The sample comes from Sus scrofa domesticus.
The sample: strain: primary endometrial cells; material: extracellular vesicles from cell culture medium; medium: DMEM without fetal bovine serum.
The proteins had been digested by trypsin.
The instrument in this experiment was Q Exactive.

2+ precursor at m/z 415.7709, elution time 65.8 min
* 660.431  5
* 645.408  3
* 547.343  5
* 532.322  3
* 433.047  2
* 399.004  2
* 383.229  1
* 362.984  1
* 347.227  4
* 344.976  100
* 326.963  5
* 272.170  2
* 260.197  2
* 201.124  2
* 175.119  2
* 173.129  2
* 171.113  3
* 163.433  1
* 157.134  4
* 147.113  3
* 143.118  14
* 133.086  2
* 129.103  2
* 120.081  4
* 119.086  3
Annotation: y1 +K 147.113, y2 +L 260.197, y3 +S 347.227, y5 +SL 547.343, y6 +L 660.431, b2 +GL 171.113, y1-H2O 129.103, a2 143.118
Best hit: GLLSLSLK
Match probability: 0.98
Chemical formula: C38H71N9O11
Theoretical neutral mass: 829.5273 Da
Precursor error: -0.1 ppm
Cleavages seen: 5 of 7
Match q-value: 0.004
Protein: Synaptotagmin-like protein 1 (SYTL1, A0A8D1BGB7)
Residues: 440-447
Precursor neutral mass: 829.527 Da
Residues whose order the peaks leave open: G1-L2, S4-L5